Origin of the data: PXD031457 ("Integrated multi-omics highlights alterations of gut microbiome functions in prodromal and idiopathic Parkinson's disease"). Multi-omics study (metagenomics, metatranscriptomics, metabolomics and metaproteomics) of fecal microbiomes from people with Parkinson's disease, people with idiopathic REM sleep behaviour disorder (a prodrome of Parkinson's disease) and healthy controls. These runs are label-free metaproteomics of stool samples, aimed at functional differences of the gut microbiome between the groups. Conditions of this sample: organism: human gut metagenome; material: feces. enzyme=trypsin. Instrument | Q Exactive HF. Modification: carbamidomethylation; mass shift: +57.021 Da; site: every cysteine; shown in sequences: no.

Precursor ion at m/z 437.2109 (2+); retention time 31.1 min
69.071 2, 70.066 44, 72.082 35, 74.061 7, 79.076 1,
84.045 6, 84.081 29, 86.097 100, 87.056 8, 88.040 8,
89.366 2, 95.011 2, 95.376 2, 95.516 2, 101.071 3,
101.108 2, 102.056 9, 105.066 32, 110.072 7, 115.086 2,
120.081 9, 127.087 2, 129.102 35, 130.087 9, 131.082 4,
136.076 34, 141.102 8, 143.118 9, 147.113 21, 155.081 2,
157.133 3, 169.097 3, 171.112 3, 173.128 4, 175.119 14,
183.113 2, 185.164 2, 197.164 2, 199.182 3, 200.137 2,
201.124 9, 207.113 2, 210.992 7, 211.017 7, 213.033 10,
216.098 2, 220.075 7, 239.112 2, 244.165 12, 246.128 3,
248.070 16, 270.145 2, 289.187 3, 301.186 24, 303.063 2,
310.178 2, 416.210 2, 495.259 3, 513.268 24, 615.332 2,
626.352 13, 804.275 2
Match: SCIPDGPK
Probability correct: 50%
Lower-ranked matches: SCLPDGPK (50%)
Precursor neutral mass: 872.407 Da
Peak identities, taking the likeliest candidate: imm. P = 70.07, imm. K-NH3 = 84.08, imm. L/I = 86.10, imm. D = 88.04, imm. K = 101.11, int. GP-CO = 127.09, y1-H2O = 129.10, y1-NH3 = 130.09, y1 = 147.11, int. GP = 155.08, a2 = 220.08, y2 = 244.17, b2 = 248.07, y3 = 301.19, y4 = 416.21, y5-H2O = 495.26, y5 = 513.27, y6 = 626.35